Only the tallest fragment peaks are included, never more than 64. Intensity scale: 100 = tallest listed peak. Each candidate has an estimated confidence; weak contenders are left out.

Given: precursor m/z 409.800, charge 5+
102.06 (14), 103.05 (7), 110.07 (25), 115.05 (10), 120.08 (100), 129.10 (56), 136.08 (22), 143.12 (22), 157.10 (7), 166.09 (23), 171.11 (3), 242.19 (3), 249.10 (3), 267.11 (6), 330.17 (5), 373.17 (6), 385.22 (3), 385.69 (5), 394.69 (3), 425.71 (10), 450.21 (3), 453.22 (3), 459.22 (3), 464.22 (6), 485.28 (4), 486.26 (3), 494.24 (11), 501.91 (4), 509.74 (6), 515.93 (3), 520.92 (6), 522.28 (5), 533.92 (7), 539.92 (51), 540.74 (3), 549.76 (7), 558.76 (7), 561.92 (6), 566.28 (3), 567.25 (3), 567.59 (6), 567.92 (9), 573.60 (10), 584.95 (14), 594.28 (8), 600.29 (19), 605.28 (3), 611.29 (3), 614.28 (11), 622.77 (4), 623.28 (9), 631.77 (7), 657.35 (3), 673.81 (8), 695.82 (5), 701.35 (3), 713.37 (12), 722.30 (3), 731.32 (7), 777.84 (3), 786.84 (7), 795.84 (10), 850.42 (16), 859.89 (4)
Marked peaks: 166.09 (y1 +F) | 713.37 (y5) | 850.42 (y6 +H) | 425.71 (y6²⁺) | 494.24 (y7²⁺ +H) | 558.76 (y8²⁺ +E) | 623.28 (y9²⁺ +E) | 673.81 (y10²⁺ +T) | 731.32 (y11²⁺ +D) | 795.84 (y12²⁺ +E) | 859.89 (y13²⁺ +K) | 573.60 (y13³⁺) | 611.29 (y14³⁺ +I) | 157.10 (b2 +VG) | 549.76 (y8-H2O²⁺) | 614.28 (y9-H2O²⁺) | 786.84 (y12-H2O²⁺) | 129.10 (a2) | 115.05 (int GG) | 143.12 (int GI-CO) | 171.11 (int GI) | 242.19 (int IK) | 249.10 (int EH-H2O) | 267.11 (int EH) | 373.17 (int KED) | 385.22 (int LRD) | 486.26 (int IKED) | 522.28 (int HLRD) | 102.06 (E immonium) | 110.07 (H immonium) | 120.08 (F immonium) | 136.08 (Y immonium)
Match: VGGIKEDTEEHHLRDYF (near certain)
Elemental formula: C90H133N25O30; Calculated mass: 2043.9650 Da; Share of listed intensity explained: 67%; Measured neutral mass: 2043.964 Da; Order taken from the database: V1-G2, L13-Y16

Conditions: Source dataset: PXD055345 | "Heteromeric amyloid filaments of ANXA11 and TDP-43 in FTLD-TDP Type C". Derived from Homo sapiens. Conditions of this sample: material: prefrontal cortex, sarkosyl-insoluble filament extract; clinical group: FTLD-TDP type C; extract: sarkosyl-insoluble, chymotrypsin digest; fraction: 3. The digesting enzyme was chymotrypsin. MS instrument: Q Exactive Plus | fragmentation: HCD.